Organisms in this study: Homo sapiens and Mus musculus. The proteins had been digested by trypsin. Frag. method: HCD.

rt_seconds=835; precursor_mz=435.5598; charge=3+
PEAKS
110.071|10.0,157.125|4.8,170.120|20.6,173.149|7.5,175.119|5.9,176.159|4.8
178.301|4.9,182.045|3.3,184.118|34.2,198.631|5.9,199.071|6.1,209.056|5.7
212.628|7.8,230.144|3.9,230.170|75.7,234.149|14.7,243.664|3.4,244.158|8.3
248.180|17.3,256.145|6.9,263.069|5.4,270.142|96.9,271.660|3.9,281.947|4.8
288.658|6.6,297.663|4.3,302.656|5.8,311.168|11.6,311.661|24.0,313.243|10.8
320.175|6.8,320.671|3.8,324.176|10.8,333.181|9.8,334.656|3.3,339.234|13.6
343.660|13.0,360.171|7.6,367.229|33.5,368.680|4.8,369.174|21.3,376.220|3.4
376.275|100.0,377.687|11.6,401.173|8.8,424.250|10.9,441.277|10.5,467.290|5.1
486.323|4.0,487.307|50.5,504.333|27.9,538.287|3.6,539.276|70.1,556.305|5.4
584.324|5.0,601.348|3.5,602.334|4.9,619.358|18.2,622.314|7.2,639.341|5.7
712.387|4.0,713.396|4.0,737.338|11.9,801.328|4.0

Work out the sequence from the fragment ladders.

With a charge of 3+, the precursor at m/z 435.5598 amounts to 1303.658 Da as a neutral molecule.

Starting from water plus a proton (19.018), the y series reads from the C-terminus:
y1 376.275: +357.257 = K(+229.16)
y2 504.333: +128.058 = Q
y3 619.358: +115.025 = D
Remainder from the last y ion to MH+: 685.31 = a gap (residues unknown)

For the b series, read from the N-terminus and start from a proton (1.007):
b1 367.229: +366.222 = H with the terminal +229.16
b2 424.250: +57.021 = G
b3 539.276: +115.026 = D

Between the cleavages of b 539.276 and y 619.358, by the precursor mass: 147.04 = M(+15.99)

It matches (tmt)-HGDM(ox)DQK(tmt), which is 1303.660 Da by calculation.

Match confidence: 0.99
Interpreted peaks: 376.275 = y1, 504.333 = y2, 619.358 = y3, 367.229 = b1, 184.118 = b1++, 424.250 = b2, 212.628 = b2++, 539.276 = b3, 270.142 = b3++, 343.660 = b4++, 401.173 = b5++, 486.323 = y2-H2O, 487.307 = y2-NH3, 244.158 = y2-NH3++, 601.348 = y3-H2O, 602.334 = y3-NH3, 622.314 = b4-CH4SO, 334.656 = b4-H2O++, 737.338 = b5-CH4SO, 339.234 = a1, 263.069 = int DM(ox), 110.071 = immonium H, 230.170 = cleaved tag